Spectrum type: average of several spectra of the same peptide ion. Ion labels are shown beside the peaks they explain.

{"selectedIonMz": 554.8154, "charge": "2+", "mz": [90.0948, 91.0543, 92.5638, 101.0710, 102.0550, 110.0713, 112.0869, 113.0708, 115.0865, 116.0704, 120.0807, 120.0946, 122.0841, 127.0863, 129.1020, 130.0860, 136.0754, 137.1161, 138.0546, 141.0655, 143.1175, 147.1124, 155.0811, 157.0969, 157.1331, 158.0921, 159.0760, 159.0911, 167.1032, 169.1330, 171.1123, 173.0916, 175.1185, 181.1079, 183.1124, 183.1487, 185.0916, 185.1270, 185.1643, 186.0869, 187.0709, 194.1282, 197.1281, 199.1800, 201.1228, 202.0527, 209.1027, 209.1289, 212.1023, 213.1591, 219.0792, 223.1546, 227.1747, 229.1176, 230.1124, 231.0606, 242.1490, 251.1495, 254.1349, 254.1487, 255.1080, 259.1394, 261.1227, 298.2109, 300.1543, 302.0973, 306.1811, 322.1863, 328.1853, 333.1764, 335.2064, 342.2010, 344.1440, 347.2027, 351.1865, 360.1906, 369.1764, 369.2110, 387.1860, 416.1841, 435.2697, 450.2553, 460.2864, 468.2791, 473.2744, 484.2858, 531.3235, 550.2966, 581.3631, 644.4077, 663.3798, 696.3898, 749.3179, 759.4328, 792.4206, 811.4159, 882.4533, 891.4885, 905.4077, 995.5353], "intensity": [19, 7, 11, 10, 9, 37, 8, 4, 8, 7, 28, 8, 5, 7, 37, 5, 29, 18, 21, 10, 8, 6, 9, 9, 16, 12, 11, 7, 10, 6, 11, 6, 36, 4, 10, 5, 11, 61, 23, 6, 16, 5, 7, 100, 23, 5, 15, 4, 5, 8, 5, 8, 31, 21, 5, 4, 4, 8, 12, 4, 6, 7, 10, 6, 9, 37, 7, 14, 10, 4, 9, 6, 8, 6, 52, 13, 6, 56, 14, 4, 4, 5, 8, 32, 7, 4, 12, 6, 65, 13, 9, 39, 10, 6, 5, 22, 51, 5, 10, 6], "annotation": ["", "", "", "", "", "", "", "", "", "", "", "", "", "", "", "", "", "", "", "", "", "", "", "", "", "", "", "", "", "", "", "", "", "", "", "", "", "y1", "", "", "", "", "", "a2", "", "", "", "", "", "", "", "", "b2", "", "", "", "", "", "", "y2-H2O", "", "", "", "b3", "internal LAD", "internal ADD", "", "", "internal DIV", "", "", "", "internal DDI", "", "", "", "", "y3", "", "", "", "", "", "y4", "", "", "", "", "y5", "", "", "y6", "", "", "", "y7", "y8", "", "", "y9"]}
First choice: LLADDIVPSR(+10) (0.99)
Mods: a heavy SILAC label on R10
Formula: C42[13C]6H83N9[15N]4O16
Monoisotopic mass: 1107.6163 Da
Share of listed intensity explained: 37%
Bonds covered: 8 of 9
From protein: Osmotically-inducible protein Y (osmY, P0AFH8)
Order not fixed by the main ion series: P8-S9

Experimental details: The sample was obtained from Escherichia coli. Fragmented using HCD.